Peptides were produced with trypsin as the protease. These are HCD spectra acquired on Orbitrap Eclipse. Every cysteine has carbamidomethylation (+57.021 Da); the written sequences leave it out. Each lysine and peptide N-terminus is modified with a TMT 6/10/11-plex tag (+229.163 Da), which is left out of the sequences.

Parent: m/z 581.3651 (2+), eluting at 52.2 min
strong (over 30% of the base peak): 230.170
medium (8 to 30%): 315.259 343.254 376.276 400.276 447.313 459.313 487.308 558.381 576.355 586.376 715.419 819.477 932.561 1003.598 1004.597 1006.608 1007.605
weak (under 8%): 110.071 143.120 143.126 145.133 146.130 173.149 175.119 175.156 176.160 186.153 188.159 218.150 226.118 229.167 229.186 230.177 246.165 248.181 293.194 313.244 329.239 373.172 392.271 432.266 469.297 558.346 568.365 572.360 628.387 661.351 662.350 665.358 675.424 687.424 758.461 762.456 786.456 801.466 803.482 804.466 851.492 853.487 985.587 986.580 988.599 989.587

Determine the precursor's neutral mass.
1160.716 Da, calculated as (m/z − 1.00728) × 2.

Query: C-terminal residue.
It is lysine (K).

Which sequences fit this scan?
IGSVEAK
Probability correct: 0.99
Other possibilities: none

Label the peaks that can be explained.
230.170 = tag ion | 315.259 = a1 | 343.254 = b1 | 373.172 = GSVE internal | 376.276 = y1 | 400.276 = b2 | 447.313 = y2 | 459.313 = a3 | 469.297 = b3-H2O | 487.308 = b3 | 558.346 = y3-H2O | 558.381 = a4 | 568.365 = b4-H2O | 572.360 = precursor-H2O++ | 576.355 = y3 | 586.376 = b4 | 675.424 = y4 | 687.424 = a5 | 715.419 = b5 | 758.461 = a6 | 762.456 = y5 | 786.456 = b6 | 801.466 = y6-H2O | 819.477 = y6

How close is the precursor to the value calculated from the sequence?
The theoretical value, m/z 581.3658, yields a relative error of -1.2 ppm.

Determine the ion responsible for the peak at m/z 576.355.
The identity of the m/z 576.355 peak is y3: the last 3 residues (EAK), charge 1+.